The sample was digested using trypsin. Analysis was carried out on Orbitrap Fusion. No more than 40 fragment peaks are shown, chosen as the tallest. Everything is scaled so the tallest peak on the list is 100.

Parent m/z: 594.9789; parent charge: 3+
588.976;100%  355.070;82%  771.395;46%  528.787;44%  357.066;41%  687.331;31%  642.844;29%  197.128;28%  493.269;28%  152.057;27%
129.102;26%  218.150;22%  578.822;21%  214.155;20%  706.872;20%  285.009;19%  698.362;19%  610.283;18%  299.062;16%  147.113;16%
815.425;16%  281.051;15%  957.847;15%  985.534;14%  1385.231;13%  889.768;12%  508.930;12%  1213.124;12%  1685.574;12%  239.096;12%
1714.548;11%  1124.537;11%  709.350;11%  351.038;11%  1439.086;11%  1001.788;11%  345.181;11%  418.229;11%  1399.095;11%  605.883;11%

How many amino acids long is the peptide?
It has 17 residues.

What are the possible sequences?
{"QLEQEVAGLKGPDAEAK": "99%"}

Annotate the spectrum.
* 129.102 = y1-H2O
* 147.113 = y1
* 214.155 = a2
* 218.150 = y2
* 418.229 = y4
* 493.269 = y10²⁺
* 528.787 = y11²⁺
* 588.976 = parent-H2O³⁺
* 610.283 = b5-H2O
* 642.844 = y13²⁺
* 687.331 = y7
* 698.362 = y14-NH3²⁺
* 706.872 = y14²⁺
* 709.350 = b6-H2O
* 771.395 = y15²⁺
* 815.425 = y8
* 985.534 = y10

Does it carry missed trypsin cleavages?
Missed sites: 1, after K10.

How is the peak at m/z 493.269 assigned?
The signal at m/z 493.269 is annotated y10²⁺: the last 10 residues (GLKGPDAEAK), charge 2+.